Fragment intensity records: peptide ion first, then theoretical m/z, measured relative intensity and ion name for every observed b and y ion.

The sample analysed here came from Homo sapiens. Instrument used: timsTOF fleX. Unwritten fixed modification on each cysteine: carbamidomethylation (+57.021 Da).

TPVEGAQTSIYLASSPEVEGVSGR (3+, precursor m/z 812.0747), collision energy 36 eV
319.17 (int. 27) (y3)
427.22 (int. 6) (b4)
465.24 (int. 51) (y9++)
475.26 (int. 5) (y5)
508.75 (int. 27) (y10++)
555.28 (int. 15) (b6)
604.30 (int. 30) (y6)
644.33 (int. 29) (y13++)
683.34 (int. 20) (b7)
703.37 (int. 22) (y7)
782.40 (int. 36) (y15++)
784.38 (int. 14) (b8)
832.42 (int. 32) (y8)
871.42 (int. 23) (b9)
929.47 (int. 100) (y9)
940.47 (int. 5) (y18++)
984.50 (int. 10) (b10)
1016.50 (int. 21) (y10)
1103.53 (int. 27) (y11)
1147.56 (int. 38) (b11)
1174.57 (int. 22) (y12)
1260.65 (int. 29) (b12)
1287.65 (int. 27) (y13)
1450.72 (int. 5) (y14)

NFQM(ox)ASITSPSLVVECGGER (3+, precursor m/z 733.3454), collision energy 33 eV
403.68 (int. 82) (y7++)
418.20 (int. 72) (y4)
537.21 (int. 85) (b4)
578.24 (int. 97) (y5)
601.80 (int. 100) (y11++)
608.25 (int. 59) (b5)
695.28 (int. 92) (b6)
707.28 (int. 54) (y6)
806.35 (int. 53) (y7)
808.37 (int. 52) (b7)
905.41 (int. 73) (y8)
909.41 (int. 45) (b8)
1018.50 (int. 47) (y9)
1105.53 (int. 36) (y10)
1180.53 (int. 40) (b11)
1202.58 (int. 18) (y11)
1289.62 (int. 9) (y12)

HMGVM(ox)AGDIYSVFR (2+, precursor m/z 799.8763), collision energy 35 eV
425.20 (int. 100) (b4)
784.44 (int. 46) (y6)
815.32 (int. 82) (b8)
899.46 (int. 89) (y7)
1174.56 (int. 62) (y10)
1330.65 (int. 16) (y12)

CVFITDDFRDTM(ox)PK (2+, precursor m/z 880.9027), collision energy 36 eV
391.20 (int. 24) (y3)
492.25 (int. 56) (y4)
621.31 (int. 95) (b5)
1241.55 (int. 100) (y10)
1354.63 (int. 51) (y11)

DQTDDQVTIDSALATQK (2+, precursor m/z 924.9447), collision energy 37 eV
345.14 (int. 90) (b3)
447.26 (int. 49) (y4)
460.17 (int. 77) (b4)
560.34 (int. 100) (y5)
703.25 (int. 74) (b6)
718.41 (int. 79) (y7)
802.32 (int. 68) (b7)
833.44 (int. 62) (y8)
903.37 (int. 62) (b8)
946.52 (int. 12) (y9)
1016.45 (int. 43) (b9)
1047.57 (int. 51) (y10)
1131.48 (int. 52) (b10)
1146.64 (int. 55) (y11)
1389.72 (int. 23) (y13)

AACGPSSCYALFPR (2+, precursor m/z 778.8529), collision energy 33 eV
272.17 (int. 100) (y2)
303.11 (int. 58) (b3)
360.13 (int. 74) (b4)
419.24 (int. 73) (y3)
532.32 (int. 64) (y4)
544.22 (int. 78) (b6)
603.36 (int. 65) (y5)
631.25 (int. 53) (b7)
766.42 (int. 82) (y6)
791.28 (int. 19) (b8)
926.46 (int. 77) (y7)
954.34 (int. 47) (b9)
1013.49 (int. 71) (y8)
1025.38 (int. 95) (b10)
1100.52 (int. 73) (y9)
1138.47 (int. 90) (b11)
1197.57 (int. 40) (y10)
1254.59 (int. 55) (y11)
1285.53 (int. 79) (b12)
1414.62 (int. 31) (y12)

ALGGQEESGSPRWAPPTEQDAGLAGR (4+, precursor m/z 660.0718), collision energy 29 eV
473.28 (int. 46) (y5)
556.27 (int. 100) (b6)
685.32 (int. 39) (b7)
734.86 (int. 62) (y14++)
762.37 (int. 61) (b15++)
810.89 (int. 7) (b16++)
829.37 (int. 66) (b9)

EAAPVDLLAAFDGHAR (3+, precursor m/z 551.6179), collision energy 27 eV
387.19 (int. 13) (y7++)
440.24 (int. 32) (y4)
479.25 (int. 4) (y9++)
555.26 (int. 27) (y5)
593.30 (int. 15) (y11++)
691.36 (int. 14) (y13++)
702.33 (int. 47) (y6)
726.88 (int. 100) (y14++)
762.40 (int. 6) (y15++)
773.37 (int. 27) (y7)
844.41 (int. 20) (y8)
880.48 (int. 21) (b9)
957.49 (int. 37) (y9)
1185.60 (int. 36) (y11)

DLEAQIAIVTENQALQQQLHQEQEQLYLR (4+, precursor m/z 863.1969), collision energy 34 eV
358.16 (int. 68) (b3)
451.27 (int. 71) (y3)
557.26 (int. 60) (b5)
670.34 (int. 65) (b6)
741.38 (int. 74) (b7)
821.45 (int. 35) (y6)
854.46 (int. 51) (b8)
856.94 (int. 34) (y13++)
920.97 (int. 85) (y14++)
953.53 (int. 35) (b9)
977.51 (int. 90) (y15++)
1013.03 (int. 62) (y16++)
1077.06 (int. 26) (y17++)
1078.55 (int. 71) (y8)
1134.08 (int. 100) (y18++)
1183.62 (int. 37) (b11)
1198.60 (int. 74) (y19++)
1249.13 (int. 85) (y20++)
1355.20 (int. 44) (y22++)

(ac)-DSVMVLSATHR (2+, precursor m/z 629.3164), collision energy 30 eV
245.08 (int. 100) (b2)
684.38 (int. 98) (y6)
783.45 (int. 83) (y7)
914.49 (int. 40) (y8)
1013.56 (int. 79) (y9)